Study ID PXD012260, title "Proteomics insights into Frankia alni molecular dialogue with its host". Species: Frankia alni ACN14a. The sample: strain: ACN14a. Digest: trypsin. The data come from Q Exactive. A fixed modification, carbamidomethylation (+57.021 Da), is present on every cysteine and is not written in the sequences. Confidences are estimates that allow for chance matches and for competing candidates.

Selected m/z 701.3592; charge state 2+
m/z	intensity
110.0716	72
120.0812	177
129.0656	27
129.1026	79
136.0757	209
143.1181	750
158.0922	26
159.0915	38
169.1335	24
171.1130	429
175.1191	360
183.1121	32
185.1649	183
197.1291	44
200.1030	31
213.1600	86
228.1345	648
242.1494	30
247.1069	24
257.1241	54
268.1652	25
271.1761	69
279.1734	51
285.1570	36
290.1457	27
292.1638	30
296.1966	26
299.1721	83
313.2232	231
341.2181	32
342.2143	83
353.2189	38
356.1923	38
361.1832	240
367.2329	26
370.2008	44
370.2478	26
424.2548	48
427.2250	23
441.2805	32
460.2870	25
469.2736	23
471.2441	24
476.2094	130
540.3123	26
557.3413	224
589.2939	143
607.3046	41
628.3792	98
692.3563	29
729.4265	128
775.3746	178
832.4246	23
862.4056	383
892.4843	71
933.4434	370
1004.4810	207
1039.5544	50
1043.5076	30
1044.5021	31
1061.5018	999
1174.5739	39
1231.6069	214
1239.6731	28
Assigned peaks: y1+ +R = 175.1191, y2+ +D = 290.1457, y3+ +A = 361.1832, y4+ +D = 476.2094, y5+ +I = 589.2939, y6+ +W = 775.3746, y7+ +S = 862.4056, y8+ +A = 933.4434, y9+ +A = 1004.4810, y10+ +G = 1061.5018, y12+ +GI = 1231.6069, b2+ +AV = 171.1130, b3+ +G = 228.1345, b4+ +I = 341.2181, b6+ +GA = 469.2736, b7+ +A = 540.3123, y1-NH3+ = 158.0922, y12-H2O++ = 607.3046, a2+ = 143.1181, a4+ = 313.2232, a6+ = 441.2805, parent-H2O++ = 692.3563, internal GA = 129.0656, internal GAA = 200.1030, internal IGA = 242.1494, internal GIGA = 299.1721, imm(W) = 159.0915
Interpretation: AVGIGAASWIDADR
Probability: 99%
Formula: C61H96N18O20
Monoisotopic mass: 1400.7048 Da
Precursor error: -0.7 ppm
Intensity explained: 71%
Bond coverage: 12 of 13
From protein: Glucokinase (FRAAL5091, Q0RFL1)
Protein's organism: Frankia alni
Likely co-fragmented peptide: IVEEYKVTVFYTAPTAIR/3 at m/z 700.72, with b2+ = 213.1600, y4+ = 460.2870, b4+ = 471.2441, y5+ = 557.3413, y6+ = 628.3792, y7+ = 729.4265, y8+ = 892.4843, y9+ = 1039.5544, y11+ = 1239.6731